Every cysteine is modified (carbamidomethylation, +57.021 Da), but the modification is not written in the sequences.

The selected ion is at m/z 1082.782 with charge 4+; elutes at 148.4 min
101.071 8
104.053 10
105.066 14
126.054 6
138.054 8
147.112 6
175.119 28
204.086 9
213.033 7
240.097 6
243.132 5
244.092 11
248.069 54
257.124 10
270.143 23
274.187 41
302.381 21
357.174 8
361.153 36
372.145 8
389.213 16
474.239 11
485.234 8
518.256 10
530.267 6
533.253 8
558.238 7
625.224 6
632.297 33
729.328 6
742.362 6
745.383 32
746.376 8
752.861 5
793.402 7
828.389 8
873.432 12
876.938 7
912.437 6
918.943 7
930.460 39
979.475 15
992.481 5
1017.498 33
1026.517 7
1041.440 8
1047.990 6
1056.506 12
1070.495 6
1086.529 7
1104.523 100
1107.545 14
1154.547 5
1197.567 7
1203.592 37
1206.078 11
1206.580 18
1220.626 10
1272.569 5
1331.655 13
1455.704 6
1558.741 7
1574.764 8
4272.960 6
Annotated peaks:
175.119  y1 +R
274.187  y2 +V
389.213  y3 +D
518.256  y4 +E
632.297  y5 +N
745.383  y6 +L
873.432  y7 +Q
930.460  y8 +G
1017.498  y9 +S
1104.523  y10 +S
1203.592  y11 +V
1331.655  y12 +Q
248.069  b2 +SC
361.153  b3 +I
474.239  b4 +L
1056.506  b19^2
1206.078  b22^2 +IAD
729.328  b7-NH3
828.389  b8-NH3
918.943  b17-NH3^2
1047.990  b19-NH3^2
1197.567  b22-NH3^2
243.132  IE internal
244.092  DQ internal
257.124  QQ internal
357.174  LDQ internal
372.145  DQQ internal
485.234  LDQQ internal
101.071  imm Q
104.053  imm M
746.376  y6 isotope
1206.580  b22^2 isotope
Best match: SCILNGTVLLDMHANTIEEIADMVLDQQVSSGQLNEDVR
How sure: low
Alternatives: SCILNGTVLLDMHANTLEEIADMVLDQQVSSGQLNEDVR, low
Observed mass: 4327.099 Da

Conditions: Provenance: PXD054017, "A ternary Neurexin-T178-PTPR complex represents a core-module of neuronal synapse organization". Species in the dataset: Mus musculus and Rattus norvegicus. Sample conditions: material: brain membrane fraction; treatment: none (input membranes); method: Q Exactive HF-X, HCD top25. The enzyme used for digestion was trypsin. These are HCD spectra.